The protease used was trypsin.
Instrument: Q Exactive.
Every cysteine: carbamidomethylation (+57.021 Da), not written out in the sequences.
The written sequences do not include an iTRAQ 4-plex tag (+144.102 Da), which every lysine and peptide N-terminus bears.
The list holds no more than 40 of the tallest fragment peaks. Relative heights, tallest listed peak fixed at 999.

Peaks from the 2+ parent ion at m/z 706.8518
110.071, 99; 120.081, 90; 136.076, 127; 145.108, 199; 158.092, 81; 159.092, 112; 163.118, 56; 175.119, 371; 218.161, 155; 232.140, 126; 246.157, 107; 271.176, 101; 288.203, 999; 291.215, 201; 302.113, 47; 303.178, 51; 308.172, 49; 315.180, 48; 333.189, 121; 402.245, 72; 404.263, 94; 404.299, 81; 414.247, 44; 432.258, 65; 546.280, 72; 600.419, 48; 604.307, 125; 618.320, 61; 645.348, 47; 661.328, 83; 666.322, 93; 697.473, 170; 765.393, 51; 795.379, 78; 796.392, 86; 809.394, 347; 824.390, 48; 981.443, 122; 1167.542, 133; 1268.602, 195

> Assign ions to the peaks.
175.12: y1 +R | 288.20: y2 +L | 809.39: y6 | 981.44: y8 +GD | 1167.54: y10 +SV | 246.16: b1 +T | 333.19: b2 +S | 432.26: b3 +V | 604.31: b5 +GD | 661.33: b6 +G | 824.39: b7 +Y | 158.09: y1-NH3 | 271.18: y2-NH3 | 315.18: b2-H2O | 414.25: b3-H2O | 218.16: a1 | 404.26: a3 | 796.39: a7 | 302.11: internal WD | 136.08: imm(Y) | 159.09: imm(W) | 145.11: whole tag

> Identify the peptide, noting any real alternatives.
1) TSVGDGYWDLR: secure

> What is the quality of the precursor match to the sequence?
The theoretical m/z is 706.8500, which gives an error of +2.6 ppm.

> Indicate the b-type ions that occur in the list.
b1, b2, b3, b5, b6 and b7.

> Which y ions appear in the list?
y1, y2, y6, y8 and y10.

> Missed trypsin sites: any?
There are none.